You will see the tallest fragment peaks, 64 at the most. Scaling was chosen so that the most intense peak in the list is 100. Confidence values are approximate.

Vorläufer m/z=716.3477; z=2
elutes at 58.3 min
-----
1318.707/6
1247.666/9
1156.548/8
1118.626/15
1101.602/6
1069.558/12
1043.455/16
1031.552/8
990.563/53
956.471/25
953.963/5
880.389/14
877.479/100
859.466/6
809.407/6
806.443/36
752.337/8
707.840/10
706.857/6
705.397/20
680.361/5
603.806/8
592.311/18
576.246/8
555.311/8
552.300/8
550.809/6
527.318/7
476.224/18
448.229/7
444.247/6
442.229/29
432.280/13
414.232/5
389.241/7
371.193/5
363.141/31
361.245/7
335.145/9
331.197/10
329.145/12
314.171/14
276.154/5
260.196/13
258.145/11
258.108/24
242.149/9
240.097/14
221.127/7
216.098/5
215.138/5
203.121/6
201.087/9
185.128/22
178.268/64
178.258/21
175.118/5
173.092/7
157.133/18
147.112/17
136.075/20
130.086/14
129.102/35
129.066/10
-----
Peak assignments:
mz,ion
147.112,y1
276.154,y2
389.241,y3
552.300,y4
680.361,y5
809.407,y6
956.471,y7
1069.558,y8
603.806,y9²⁺
363.141,b3
476.224,b4
752.337,b6
880.389,b7
1043.455,b8
1156.548,b9
129.102,y1-H2O
130.086,y1-NH3
258.145,y2-H2O
335.145,a3
448.229,a4
707.840,p-NH3²⁺
136.075,Y immonium
Best match: [-17.0265]-QNHLFEQYLEK (prob. 99%)
Chemical formula: C66H94N16O20
Calculated monoisotopic mass: 1430.6830 Da
Precursor error: -1.5 ppm
Bond coverage: 9 of 10
Protein: Cysteine--tRNA ligase, cytoplasmic (CARS1, A0A096MQQ8)
Further peaks fit a co-eluting peptide: LAEQIATLC[+57.0215]ATLK [z=2] - b2 185.128, y2 260.196, b3 314.171, y3 361.245, y4 432.280, b4 442.229, b5 555.311, y5 592.311, y6 705.397, y7 806.443, y8 877.479, y9 990.563, y10 1118.626, y11 1247.666, y12 1318.707

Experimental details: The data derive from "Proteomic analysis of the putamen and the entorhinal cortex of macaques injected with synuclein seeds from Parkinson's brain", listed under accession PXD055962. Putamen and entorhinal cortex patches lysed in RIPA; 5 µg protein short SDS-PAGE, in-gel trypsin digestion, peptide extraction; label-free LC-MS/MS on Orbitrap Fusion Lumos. Recorded for this sample: organism: Papio (baboon). Proteolytic enzyme: trypsin. Spectra were acquired by HCD fragmentation; the instrument was Orbitrap Fusion Lumos.